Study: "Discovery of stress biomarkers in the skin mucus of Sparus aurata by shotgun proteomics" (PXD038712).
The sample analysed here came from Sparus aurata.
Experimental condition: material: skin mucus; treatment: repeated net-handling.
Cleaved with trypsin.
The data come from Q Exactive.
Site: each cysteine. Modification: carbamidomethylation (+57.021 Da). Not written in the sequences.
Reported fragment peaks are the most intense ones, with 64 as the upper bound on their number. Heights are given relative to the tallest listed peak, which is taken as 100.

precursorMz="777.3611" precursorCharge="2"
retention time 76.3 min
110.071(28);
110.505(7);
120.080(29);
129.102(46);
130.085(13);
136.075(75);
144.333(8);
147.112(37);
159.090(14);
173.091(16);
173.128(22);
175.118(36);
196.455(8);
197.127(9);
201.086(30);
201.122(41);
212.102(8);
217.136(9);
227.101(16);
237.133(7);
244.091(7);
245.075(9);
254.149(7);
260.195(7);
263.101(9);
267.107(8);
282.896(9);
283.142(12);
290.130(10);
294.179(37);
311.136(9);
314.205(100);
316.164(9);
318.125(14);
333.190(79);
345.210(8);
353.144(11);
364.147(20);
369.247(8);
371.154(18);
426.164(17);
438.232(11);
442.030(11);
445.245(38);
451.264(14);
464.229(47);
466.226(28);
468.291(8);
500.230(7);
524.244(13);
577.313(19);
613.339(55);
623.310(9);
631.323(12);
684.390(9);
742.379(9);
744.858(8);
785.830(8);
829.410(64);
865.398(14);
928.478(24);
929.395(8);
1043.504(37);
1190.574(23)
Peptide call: AEYFDVSEPVQNR
ID confidence: 0.90
Could also be: none
Mods: none
Molecular formula: C68H100N18O24
Monoisotopic mass: 1552.7158 Da
Share of listed intensity explained: 32%
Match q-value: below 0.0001
Protein: Pre-mRNA-splicing factor SYF1 (XAB2, A0A671XFX3)
Location: 489-501
Observed mass: 1552.708 Da
Peak assignments: 120.080 is imm. F, 136.075 is imm. Y, 173.091 is a_2, 175.118 is y_1, 201.086 is b_2, 364.147 is b_3, 426.164 is int(YFD), 613.339 is y_5, 742.379 is y_6, 829.410 is y_7, 928.478 is y_8, 1043.504 is y_9, 1190.574 is y_10